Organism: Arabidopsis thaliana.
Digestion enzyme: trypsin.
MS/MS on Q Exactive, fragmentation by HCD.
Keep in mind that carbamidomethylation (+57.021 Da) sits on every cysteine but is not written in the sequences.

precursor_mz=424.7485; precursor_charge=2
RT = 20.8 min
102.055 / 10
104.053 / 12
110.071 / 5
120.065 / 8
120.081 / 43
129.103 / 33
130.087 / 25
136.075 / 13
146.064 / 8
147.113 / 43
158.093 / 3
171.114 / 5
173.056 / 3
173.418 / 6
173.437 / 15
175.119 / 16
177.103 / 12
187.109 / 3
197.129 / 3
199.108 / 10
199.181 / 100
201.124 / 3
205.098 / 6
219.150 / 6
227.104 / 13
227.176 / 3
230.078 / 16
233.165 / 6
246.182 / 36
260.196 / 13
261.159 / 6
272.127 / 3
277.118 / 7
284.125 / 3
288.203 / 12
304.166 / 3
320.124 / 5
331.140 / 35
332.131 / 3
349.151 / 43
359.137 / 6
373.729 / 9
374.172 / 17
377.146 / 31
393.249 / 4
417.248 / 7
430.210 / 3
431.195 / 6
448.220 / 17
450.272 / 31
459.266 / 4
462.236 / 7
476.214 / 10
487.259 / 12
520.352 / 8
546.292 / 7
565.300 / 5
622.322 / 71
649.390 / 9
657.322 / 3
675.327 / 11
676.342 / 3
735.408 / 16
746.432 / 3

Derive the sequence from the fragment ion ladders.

The precursor is at m/z 424.7485, its charge is 2+, and its neutral mass is 847.482 Da.

We read the y series from the C-terminus, starting from water plus a proton (19.018):
y1 147.113: +128.095 = K
y2 246.182: +99.069 = V
y3 393.249: +147.067 = F
y4 450.272: +57.023 = G
y5 565.300: +115.028 = D
y6 622.322: +57.022 = G
y7 735.408: +113.086 = L/I
Final y -> MH+: 113.08 = L/I

Match = LIGDGFVK, mass (calc.) = 847.480 Da. Telling L from I takes more than these masses.

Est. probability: 0.99
Ion assignments: 120.081: imm. F; 129.103: y(1)-H2O; 130.087: y(1)-NH3; 147.113: y(1); 171.114: int. IG; 173.056: int. GD; 177.103: int. GF-CO; 199.181: a(2); 205.098: int. GF; 227.176: b(2); 230.078: int. GDG; 246.182: y(2); 304.166: int. GFV; 320.124: int. DGF; 377.146: int. GDGF; 393.249: y(3); 450.272: y(4); 565.300: y(5); 622.322: y(6); 735.408: y(7)